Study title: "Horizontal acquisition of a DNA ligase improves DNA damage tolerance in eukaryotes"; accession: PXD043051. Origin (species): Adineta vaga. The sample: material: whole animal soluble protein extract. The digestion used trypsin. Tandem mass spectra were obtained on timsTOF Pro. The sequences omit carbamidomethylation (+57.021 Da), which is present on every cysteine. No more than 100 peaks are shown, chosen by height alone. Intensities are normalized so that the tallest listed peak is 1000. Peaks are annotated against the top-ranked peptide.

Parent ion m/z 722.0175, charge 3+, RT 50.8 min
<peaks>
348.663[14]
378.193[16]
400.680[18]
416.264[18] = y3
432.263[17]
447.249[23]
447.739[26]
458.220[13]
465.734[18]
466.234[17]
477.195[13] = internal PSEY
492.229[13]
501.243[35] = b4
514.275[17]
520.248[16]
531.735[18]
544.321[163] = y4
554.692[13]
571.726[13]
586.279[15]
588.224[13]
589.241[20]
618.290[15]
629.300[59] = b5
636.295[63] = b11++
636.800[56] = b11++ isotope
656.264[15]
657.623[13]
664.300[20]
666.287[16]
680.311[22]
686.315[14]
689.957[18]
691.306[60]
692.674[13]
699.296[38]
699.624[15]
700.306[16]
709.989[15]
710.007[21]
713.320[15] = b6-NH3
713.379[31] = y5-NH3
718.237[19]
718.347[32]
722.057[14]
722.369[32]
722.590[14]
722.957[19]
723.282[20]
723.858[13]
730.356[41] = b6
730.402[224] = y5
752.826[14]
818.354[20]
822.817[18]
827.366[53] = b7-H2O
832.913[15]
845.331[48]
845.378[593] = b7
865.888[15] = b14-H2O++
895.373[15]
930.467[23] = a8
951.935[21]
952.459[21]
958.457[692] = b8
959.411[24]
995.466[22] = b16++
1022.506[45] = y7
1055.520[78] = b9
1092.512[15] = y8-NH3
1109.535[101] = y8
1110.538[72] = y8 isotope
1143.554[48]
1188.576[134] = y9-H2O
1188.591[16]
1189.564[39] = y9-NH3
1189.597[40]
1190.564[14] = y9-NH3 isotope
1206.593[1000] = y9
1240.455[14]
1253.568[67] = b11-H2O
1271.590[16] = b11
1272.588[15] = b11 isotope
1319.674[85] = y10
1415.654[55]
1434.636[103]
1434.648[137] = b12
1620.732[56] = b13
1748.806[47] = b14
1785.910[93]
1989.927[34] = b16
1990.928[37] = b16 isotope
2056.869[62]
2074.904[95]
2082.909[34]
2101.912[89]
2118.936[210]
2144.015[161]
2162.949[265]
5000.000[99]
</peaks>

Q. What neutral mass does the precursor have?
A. Using (m/z − 1.00728) × 3, the mass is 2163.031 Da.

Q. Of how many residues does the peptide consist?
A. It contains 17 residues.

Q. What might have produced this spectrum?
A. TRQDQTDLPSEYWQIQR
Confidence in the match: 99%
Competing matches: none

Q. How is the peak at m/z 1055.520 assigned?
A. Peak at m/z 1055.520, assigned b9: the first 9 residues (TRQDQTDLP), charge 1+.

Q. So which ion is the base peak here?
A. Ion: y9. m/z: 1206.593. Corresponds to the last 9 residues (PSEYWQIQR), charge 1+.